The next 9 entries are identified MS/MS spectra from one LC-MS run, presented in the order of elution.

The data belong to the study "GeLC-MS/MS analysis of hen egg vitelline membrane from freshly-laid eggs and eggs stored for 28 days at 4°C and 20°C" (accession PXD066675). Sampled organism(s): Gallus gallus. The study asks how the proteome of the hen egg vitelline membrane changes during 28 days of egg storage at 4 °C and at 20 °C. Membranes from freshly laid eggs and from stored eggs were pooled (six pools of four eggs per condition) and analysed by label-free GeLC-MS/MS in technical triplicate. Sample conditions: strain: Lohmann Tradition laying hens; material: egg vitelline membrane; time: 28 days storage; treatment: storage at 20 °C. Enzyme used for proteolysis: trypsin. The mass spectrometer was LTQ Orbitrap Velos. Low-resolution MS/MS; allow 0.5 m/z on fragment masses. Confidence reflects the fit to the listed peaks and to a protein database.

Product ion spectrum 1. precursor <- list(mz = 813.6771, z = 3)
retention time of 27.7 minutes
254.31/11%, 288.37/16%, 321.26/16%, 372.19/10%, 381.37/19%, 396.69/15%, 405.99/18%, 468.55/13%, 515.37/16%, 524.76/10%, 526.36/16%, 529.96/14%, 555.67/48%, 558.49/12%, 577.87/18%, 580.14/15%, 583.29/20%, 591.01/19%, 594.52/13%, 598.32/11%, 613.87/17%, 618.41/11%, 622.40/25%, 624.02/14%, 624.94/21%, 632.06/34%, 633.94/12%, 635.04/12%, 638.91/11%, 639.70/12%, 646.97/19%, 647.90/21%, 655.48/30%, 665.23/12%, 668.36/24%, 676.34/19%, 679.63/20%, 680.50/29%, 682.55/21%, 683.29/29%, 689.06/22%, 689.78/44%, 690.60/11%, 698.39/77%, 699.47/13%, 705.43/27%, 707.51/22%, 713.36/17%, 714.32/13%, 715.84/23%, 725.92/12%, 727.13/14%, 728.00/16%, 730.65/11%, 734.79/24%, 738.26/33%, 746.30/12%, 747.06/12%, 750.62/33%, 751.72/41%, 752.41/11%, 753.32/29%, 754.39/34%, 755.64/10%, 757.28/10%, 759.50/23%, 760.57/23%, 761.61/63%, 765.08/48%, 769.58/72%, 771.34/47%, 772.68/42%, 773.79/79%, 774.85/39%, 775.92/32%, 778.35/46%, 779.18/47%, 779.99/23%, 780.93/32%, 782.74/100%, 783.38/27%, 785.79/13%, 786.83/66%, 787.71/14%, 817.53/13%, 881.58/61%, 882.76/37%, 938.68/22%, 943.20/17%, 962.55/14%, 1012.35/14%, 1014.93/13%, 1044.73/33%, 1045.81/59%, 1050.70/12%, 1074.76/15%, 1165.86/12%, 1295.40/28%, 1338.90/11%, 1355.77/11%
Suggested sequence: KEC[Carbamidomethyl]HC[Carbamidomethyl]TYEGETYAPGTSFSSK
Assignment confidence: 0.99
Explained intensity: 14%
Order not shown by the fragments: K1-G9, A13-T16, S19-K21
Fragment assignments:
321.26  y3
468.55  y4
555.67  y5
647.90  b10(2+)
698.39  b11(2+) or b5-NH3
881.58  y9
882.76  y9+i
943.20  y17(2+) or b16(2+)
962.55  b7-NH3
1044.73  y10
1165.86  b9

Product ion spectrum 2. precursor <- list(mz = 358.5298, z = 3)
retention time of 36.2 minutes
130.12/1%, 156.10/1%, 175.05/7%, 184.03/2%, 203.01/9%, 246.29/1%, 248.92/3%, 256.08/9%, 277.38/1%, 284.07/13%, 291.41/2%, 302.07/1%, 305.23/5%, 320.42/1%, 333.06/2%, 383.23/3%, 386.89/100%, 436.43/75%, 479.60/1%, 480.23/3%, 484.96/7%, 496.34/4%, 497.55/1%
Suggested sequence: DSVYILHAR
Assignment confidence: 0.99
Explained intensity: 85%
Order not shown by the fragments: H7-R9
Fragment assignments:
203.01  b2
248.92  y4(2+)
284.07  b3-H2O
305.23  y5(2+)
383.23  y3
386.89  y6(2+)
436.43  y7(2+)
480.23  y8(2+)
496.34  y4

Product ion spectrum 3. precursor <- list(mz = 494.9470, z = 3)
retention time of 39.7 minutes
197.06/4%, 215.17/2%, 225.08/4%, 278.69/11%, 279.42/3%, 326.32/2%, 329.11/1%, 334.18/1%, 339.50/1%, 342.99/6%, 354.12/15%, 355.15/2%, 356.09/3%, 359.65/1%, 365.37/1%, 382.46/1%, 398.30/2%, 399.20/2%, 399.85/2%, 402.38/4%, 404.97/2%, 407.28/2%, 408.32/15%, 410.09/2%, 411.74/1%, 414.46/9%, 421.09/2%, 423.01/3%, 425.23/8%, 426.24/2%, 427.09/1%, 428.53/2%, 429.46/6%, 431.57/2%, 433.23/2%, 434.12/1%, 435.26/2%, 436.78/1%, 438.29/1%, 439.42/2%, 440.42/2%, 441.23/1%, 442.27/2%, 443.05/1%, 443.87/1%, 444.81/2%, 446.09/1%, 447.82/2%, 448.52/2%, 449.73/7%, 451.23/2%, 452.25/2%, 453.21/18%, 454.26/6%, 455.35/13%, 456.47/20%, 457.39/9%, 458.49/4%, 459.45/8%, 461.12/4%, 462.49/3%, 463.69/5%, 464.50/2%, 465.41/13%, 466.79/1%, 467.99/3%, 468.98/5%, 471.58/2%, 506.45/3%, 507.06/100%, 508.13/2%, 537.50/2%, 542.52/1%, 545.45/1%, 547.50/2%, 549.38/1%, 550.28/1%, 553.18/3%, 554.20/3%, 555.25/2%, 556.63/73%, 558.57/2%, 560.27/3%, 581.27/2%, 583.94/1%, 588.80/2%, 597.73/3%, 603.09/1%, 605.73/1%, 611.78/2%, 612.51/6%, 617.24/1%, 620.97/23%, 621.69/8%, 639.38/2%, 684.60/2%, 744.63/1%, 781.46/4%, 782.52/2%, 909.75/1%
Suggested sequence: EIEVTNLKPGQVR
Assignment confidence: 0.99
Explained intensity: 57%
Order not shown by the fragments: E1-I2, E3-V4, N6-L7, Q11-R13
Fragment assignments:
278.69  y5(2+)
342.99  y6(2+)
354.12  b3-H2O
355.15  b3-H2O+i
402.38  y3
414.46  y11(3+)
453.21  b4-H2O
454.26  b4-H2O+i
455.35  b8-H2O(2+)
456.47  y8(2+)
459.45  y4
507.06  y9(2+)
556.63  y10(2+) or y5
620.97  y11(2+)

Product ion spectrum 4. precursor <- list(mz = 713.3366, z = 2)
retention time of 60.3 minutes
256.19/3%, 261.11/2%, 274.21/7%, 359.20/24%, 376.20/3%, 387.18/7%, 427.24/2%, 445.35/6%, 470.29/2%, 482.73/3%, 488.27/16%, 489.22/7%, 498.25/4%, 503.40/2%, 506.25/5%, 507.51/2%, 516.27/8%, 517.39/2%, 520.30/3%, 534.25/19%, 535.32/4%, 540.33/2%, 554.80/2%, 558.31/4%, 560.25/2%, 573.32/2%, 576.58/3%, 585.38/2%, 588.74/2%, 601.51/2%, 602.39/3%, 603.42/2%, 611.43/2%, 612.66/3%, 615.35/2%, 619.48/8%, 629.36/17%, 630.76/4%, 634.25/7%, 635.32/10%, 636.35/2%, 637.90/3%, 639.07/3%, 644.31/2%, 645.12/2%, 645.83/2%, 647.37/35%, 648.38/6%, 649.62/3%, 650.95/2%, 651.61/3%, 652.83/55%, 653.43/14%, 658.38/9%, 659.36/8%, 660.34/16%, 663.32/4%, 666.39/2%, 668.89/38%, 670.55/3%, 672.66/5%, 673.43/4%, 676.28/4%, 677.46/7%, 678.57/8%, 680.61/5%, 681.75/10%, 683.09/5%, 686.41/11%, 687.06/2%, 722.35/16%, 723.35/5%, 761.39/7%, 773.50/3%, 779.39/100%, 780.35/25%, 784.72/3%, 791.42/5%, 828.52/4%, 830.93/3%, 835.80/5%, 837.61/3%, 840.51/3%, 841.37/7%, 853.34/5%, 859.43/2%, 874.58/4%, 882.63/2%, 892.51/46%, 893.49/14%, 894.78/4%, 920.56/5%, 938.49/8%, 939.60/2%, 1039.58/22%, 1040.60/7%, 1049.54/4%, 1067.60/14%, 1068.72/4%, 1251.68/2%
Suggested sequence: ASDLFLGSM[Oxidation]EPSR
Assignment confidence: 0.99
Explained intensity: 63%
Order not shown by the fragments: A1-D3, P11-S12
Fragment assignments:
256.19  b3-H2O
274.21  b3
359.20  y3
387.18  b4
470.29  y4-H2O
488.27  y4
489.22  y4+i
506.25  a5
516.27  b5-H2O
517.39  b5-H2O+i
520.30  y9(2+)
534.25  b5
535.32  b5+i
619.48  a6
629.36  b6-H2O
635.32  y5
636.35  y5+i
647.37  b6
648.38  b6+i
668.89  y12-H2O(2+)
686.41  b7-H2O
722.35  y6
723.35  y6+i
761.39  y7-H2O
773.50  b8-H2O
779.39  y7
780.35  y7+i
791.42  b8
892.51  y8
893.49  y8+i
938.49  b9
939.60  b9+i
1039.58  y9
1040.60  y9+i
1049.54  b10-H2O
1067.60  b10
1068.72  b10+i
1251.68  b12

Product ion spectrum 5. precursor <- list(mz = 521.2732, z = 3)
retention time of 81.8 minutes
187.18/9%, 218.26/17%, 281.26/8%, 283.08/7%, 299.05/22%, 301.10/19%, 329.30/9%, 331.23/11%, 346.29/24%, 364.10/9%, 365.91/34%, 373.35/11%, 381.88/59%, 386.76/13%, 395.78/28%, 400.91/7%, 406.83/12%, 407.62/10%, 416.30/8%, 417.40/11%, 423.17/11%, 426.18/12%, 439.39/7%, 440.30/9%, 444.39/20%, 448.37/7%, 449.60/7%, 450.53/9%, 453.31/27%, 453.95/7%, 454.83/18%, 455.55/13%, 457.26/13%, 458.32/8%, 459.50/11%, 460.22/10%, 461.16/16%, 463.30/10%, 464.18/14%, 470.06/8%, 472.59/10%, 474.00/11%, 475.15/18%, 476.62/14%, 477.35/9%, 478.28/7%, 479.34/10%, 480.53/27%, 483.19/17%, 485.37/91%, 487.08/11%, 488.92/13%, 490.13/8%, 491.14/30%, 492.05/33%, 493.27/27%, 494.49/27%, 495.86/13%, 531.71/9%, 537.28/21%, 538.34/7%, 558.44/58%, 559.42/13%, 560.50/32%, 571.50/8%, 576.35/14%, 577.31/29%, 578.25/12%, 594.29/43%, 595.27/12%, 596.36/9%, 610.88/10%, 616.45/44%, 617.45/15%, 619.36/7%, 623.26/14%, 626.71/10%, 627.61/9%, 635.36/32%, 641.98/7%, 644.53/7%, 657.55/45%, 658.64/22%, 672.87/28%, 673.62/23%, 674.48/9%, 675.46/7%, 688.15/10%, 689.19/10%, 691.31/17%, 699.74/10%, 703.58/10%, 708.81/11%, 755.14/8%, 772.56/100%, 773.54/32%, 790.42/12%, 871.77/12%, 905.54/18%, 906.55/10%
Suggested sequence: FTC[Carbamidomethyl]QGPVDVNILAK
Assignment confidence: 0.99
Explained intensity: 34%
Order not shown by the fragments: F1-Q4, A13-K14
Fragment assignments:
218.26  y2
331.23  y3
386.76  y7(2+) or b7-H2O(2+)
395.78  b7(2+)
444.39  y4
453.31  b8(2+)
537.28  b4
538.34  b4+i
558.44  y5
559.42  y5+i
577.31  b5-NH3 or y11(2+)
594.29  b5
595.27  b5+i
616.45  b11(2+)
657.55  y6 or y12(2+)
672.87  b12(2+)
691.31  b6
772.56  y7
773.54  y7+i
790.42  b7
905.54  b8
906.55  b8+i

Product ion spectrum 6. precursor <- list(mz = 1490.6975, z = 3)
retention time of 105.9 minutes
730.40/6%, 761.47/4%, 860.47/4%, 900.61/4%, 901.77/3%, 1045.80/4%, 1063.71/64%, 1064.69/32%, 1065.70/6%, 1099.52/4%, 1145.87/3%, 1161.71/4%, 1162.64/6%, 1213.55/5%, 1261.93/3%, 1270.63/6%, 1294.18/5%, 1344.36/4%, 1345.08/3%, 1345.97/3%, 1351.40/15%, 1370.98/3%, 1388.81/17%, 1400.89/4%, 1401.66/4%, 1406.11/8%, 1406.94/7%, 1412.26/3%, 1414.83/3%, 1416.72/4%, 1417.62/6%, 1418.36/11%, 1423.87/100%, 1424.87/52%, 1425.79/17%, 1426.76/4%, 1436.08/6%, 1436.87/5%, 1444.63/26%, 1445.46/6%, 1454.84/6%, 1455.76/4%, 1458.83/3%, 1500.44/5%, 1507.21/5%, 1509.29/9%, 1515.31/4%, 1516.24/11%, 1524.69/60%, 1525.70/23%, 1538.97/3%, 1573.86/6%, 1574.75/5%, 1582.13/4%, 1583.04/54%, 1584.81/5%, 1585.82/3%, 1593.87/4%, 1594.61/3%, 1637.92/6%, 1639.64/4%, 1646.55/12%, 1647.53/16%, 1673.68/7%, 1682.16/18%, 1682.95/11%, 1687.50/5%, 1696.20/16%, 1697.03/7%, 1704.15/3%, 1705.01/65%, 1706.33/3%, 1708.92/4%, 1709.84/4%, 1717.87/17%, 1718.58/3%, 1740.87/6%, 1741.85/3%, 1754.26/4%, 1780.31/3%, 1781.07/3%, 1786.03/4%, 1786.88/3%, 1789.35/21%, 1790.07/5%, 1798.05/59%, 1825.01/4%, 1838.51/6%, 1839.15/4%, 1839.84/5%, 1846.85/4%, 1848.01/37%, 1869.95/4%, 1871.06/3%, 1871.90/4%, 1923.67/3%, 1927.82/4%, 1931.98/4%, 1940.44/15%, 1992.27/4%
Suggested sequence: GYSLGNWVC[Carbamidomethyl]AAKFESNFNTQATNRNTDGSTDYGILQINSR
Assignment confidence: 0.90
Explained intensity: 31%
Order not shown by the fragments: G1-S3, L4-W7, V8-A10, A11-E14, N16-F17, N18-D27, G28-D31, G33-I34, L35-R40
Fragment assignments:
730.40  y6
900.61  y8
1063.71  y9
1064.69  y9+i
1388.81  y37(3+)
1400.89  y25(2+)
1423.87  y13
1424.87  y13+i
1444.63  y26(2+)
1646.55  y29(2+) or b30(2+)
1682.16  y30(2+)
1846.85  y33(2+)
1931.98  b17

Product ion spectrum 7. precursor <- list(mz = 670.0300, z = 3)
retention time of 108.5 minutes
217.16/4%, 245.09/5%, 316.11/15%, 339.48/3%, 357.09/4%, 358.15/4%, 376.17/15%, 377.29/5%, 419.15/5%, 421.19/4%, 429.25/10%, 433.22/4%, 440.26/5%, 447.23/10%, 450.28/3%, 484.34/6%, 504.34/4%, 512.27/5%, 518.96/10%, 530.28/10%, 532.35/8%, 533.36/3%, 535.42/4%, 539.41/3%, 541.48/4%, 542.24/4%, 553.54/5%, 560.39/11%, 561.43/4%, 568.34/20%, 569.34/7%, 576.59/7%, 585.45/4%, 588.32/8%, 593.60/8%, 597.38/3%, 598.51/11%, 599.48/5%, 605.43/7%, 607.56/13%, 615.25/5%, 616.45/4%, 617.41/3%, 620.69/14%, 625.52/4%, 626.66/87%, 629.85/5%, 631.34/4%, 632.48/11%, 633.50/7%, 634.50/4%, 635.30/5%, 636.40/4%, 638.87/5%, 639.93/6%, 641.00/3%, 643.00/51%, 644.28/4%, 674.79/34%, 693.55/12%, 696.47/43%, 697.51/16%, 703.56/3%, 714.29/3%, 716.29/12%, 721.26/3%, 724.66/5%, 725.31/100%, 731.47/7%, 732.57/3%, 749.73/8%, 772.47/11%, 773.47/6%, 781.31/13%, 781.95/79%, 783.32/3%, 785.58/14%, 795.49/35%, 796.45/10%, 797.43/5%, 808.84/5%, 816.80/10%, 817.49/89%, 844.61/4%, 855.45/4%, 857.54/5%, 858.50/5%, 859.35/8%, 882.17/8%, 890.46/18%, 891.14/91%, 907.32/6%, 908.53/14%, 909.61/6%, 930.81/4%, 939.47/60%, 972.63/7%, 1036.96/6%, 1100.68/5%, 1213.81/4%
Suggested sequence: MPFALTPVDKLVQFM[Oxidation]VR
Assignment confidence: 0.99
Explained intensity: 48%
Order not shown by the fragments: P2-F3, P7-V8, M15-R17
Fragment assignments:
376.17  b3
377.29  b3+i
421.19  y3
429.25  b4-H2O or b8(2+)
447.23  b4
518.96  y8(2+)
532.35  a5
560.39  b5
561.43  b5+i
568.34  y4
569.34  y4+i
598.51  b11-H2O(2+)
607.56  b11(2+)
626.66  y16(3+)
674.79  y11(2+)
696.47  y5
697.51  y5+i
725.31  y12(2+)
772.47  y13-H2O(2+)
781.31  y13(2+)
785.58  b14-H2O(2+)
795.49  y6
796.45  y6+i
857.54  b8
890.46  y15(2+) or y7-H2O
908.53  y7
909.61  y7+i
939.47  y16(2+)
972.63  b9
1100.68  b10
1213.81  b11

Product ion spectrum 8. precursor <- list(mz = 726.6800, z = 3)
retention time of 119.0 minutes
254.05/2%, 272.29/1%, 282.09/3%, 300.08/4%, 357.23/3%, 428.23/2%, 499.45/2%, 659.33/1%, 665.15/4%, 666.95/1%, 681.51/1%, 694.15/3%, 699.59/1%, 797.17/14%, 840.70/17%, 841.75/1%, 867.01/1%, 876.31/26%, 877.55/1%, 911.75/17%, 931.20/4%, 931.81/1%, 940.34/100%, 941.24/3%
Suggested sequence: [Acetyl]-GSIGAASMEFC[Carbamidomethyl]FDVFKELK
Assignment confidence: 0.90
Explained intensity: 88%
Order not shown by the fragments: G1-I3, M8-K19
Fragment assignments:
282.09  b3-H2O
300.08  b3
357.23  b4
428.23  b5
797.17  y12(2+)
840.70  y13(2+)
876.31  y14(2+)
911.75  y15(2+)
931.20  y16-H2O(2+)
940.34  y16(2+)

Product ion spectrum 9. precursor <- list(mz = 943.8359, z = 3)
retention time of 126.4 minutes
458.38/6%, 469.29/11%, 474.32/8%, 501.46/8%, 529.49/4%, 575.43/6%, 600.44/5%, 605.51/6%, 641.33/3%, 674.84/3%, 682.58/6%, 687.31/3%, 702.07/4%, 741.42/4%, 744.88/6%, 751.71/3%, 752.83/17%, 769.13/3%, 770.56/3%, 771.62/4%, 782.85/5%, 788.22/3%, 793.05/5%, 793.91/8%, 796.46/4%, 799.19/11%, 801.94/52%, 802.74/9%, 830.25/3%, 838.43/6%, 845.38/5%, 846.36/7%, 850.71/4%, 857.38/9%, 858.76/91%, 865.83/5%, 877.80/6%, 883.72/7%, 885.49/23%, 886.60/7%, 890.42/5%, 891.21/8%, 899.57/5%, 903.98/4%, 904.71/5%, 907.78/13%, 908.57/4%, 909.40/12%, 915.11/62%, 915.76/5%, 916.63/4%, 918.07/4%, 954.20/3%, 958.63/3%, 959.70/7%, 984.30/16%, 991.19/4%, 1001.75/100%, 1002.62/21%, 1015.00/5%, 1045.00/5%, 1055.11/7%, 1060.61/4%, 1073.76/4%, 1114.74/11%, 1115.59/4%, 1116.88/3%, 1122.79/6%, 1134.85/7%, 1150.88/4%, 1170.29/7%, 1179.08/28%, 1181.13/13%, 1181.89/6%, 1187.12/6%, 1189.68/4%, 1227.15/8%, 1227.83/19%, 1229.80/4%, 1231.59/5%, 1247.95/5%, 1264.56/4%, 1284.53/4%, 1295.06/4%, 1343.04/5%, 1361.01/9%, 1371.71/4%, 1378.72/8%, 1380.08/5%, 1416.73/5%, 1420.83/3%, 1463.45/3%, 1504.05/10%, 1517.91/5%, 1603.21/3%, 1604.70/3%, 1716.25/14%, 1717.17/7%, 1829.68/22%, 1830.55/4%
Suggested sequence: ILELPYASGDLSMLVLLPDEVSGLER
Assignment confidence: 0.90
Explained intensity: 51%
Order not shown by the fragments: I1-L4, P5-L14, D19-S22, G23-R26
Fragment assignments:
469.29  b4
474.32  y4
501.46  y9(2+)
752.83  b14(2+)
771.62  y7-H2O
801.94  b15(2+)
858.76  b16(2+)
904.71  y8
915.11  b17(2+)
1001.75  y9
1002.62  y9+i
1114.74  y10
1115.59  y10+i
1179.08  b22(2+)
1181.13  y22(2+)
1227.83  y11
1504.05  b14
1603.21  b15
1716.25  b16
1717.17  b16+i